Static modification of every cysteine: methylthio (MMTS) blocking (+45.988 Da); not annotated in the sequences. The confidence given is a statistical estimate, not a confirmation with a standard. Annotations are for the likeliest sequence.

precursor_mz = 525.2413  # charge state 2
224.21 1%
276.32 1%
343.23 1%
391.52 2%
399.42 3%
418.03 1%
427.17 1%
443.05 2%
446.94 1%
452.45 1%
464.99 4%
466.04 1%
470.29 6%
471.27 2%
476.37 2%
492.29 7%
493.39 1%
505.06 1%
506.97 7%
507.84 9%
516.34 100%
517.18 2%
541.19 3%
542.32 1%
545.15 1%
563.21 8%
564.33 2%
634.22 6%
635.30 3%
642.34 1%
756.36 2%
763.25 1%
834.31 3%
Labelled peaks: 492.29 [y4+]; 563.21 [y5+]; 634.22 [y6+]; 834.31 [y8+]; 541.19 [b6-NH3+]; 756.36 [b8-H2O+]; 516.34 [prec-H2O++]; 493.39 [y4+ M+1]; 542.32 [b6-NH3+ M+1]; 564.33 [y5+ M+1]; 635.30 [y6+ M+1]
Candidates:
- QSAEAATDEK | high
Chemical formula: C41H68N12O20; Error: +0.7 ppm; Explained intensity: 72%; Bonds covered: 4 of 9; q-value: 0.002; From protein: Uncharacterized protein (BEMITA_LOCUS9390, A0A9P0AH94); Protein positions: 101-110; Organism: Bemisia tabaci; Order not shown by the fragments: Q1-S2, A3-E4, T7-K10

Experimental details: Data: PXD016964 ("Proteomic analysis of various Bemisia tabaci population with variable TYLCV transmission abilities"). Material from Bemisia tabaci was analysed. The sample: material: whole adult insects; medium: cotton seedlings. The peptides result from digestion with trypsin. Acquisition instrument: LTQ Orbitrap Velos. Fragment masses are of low resolution, good to about 0.5 m/z.